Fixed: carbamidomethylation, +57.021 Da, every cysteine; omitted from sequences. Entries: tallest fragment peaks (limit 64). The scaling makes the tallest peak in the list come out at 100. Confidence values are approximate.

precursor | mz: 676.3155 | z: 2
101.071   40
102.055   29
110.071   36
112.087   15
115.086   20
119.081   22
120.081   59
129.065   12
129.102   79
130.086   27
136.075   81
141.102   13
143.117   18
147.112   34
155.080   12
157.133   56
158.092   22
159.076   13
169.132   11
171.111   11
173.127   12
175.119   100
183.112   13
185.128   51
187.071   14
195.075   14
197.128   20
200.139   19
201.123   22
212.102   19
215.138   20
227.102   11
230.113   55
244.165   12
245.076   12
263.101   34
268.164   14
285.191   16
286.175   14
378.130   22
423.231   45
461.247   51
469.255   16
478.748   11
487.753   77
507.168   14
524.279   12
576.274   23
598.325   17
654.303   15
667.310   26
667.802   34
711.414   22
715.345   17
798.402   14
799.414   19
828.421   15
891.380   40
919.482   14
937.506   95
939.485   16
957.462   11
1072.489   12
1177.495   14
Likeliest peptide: [+27.9949]-YADELRDTANR (0.85) / something else (0.15)
PTMs: formylation on the N-terminus; Monoisotopic mass: 1350.6164 Da; Error: +0.0 ppm; Share of listed intensity explained: 40%; Source protein: fructose-bisphosphate aldolase (PTTT1_LOCUS32960, A0A8J9X6Q1); Position in protein: 49-59; Protein's organism: Phaeodactylum tricornutum
Peaks accounted for:
102.055 E immonium
112.087 R-NH3 immonium
136.075 Y immonium
158.092 y1-NH3
175.119 y1
263.101 b2
378.130 b3
423.231 y7^2
461.247 y4
478.748 y8-H2O^2
487.753 y8^2
507.168 b4
576.274 y5
667.310 prec-H2O^2
667.802 prec-NH3^2
715.345 y6-NH3
828.421 y7-NH3
891.380 b7
957.462 y8-NH3
1072.489 y9-NH3
1177.495 b10

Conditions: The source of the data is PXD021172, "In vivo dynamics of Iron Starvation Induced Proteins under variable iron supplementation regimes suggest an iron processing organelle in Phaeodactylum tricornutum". In terms of species, the sample is from Phaeodactylum tricornutum. The sample: material: cells. Protease used: trypsin. Spectrometer: Q Exactive Plus.